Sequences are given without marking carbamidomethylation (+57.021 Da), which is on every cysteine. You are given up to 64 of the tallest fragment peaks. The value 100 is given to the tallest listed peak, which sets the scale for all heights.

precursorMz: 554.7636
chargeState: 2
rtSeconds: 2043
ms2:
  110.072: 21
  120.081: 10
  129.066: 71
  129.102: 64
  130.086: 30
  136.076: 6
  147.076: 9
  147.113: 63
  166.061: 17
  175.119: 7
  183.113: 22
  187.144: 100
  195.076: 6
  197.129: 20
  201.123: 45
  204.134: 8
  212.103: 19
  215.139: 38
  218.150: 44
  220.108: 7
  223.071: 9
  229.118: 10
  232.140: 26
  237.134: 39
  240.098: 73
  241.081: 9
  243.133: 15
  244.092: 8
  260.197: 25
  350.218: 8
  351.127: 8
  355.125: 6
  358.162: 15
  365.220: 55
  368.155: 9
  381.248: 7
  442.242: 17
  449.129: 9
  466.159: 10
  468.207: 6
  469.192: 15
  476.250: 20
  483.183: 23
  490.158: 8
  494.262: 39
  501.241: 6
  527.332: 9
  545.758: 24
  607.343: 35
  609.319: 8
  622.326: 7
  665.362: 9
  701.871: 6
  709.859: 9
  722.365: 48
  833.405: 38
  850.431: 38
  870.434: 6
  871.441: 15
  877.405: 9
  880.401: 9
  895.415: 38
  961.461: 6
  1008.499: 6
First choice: EQQDLEFAK at M+1 (confidence 90%)
Theoretical neutral mass: 1106.5244 Da
Cleavages seen: 7 of 8
From protein: 26S proteasome non-ATPase regulatory subunit 3 (PSMD3, O43242)
Location: 515-523
Species: Homo sapiens
Neutral mass: 1107.513 Da (M+1 peak)
Order not shown by the fragments: E1-Q2
Explained peaks:
120.08	Imm-F
129.10	y1-H2O
130.09	y1-NH3
147.11	y1
201.12	y2-NH3
215.14	internal LE-CO
218.15	y2
229.12	internal DL
240.10	b2-H2O
241.08	b2-NH3
243.13	internal LE
244.09	internal QD
358.16	internal DLE
365.22	y3
368.16	b3-H2O
476.25	y4-H2O
483.18	b4-H2O
494.26	y4
545.76	parent-NH3(2+)
607.34	y5
722.37	y6
833.41	y7-NH3
850.43	y7
961.46	y8-NH3

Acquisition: Material from Homo sapiens was analysed. Enzyme used for proteolysis: trypsin. Note that fragmentation was by HCD.